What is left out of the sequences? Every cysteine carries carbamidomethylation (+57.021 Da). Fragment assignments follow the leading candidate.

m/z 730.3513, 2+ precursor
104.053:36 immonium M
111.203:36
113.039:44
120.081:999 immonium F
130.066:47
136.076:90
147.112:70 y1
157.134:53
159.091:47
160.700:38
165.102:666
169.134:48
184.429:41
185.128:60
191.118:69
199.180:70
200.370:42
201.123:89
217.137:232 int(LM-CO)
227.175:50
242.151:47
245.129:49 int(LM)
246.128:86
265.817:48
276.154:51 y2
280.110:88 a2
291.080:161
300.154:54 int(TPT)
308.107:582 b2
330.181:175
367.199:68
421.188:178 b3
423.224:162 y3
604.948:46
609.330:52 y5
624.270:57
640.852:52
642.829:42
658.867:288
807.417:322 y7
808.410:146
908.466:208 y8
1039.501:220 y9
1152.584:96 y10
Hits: {"FCLMTPTSVFEK": "99%"}
Elemental formula: C66H102N14O19S2 | Precursor mass error: -0.5 ppm | Share of listed intensity explained: 56% | Bonds covered: 8 of 11 | Source protein: Kelch-like protein 15 (KLHL15, Q96M94) | Residues: 224-235 | Species: Homo sapiens | Order not shown by the fragments: F1-C2, P6-T7, S8-V9

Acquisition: Biological source: Homo sapiens. Recorded for this sample: material: cultured cells; fraction: HILIC fraction 6. The peptides result from digestion with trypsin. The technique used to fragment the peptides was HCD.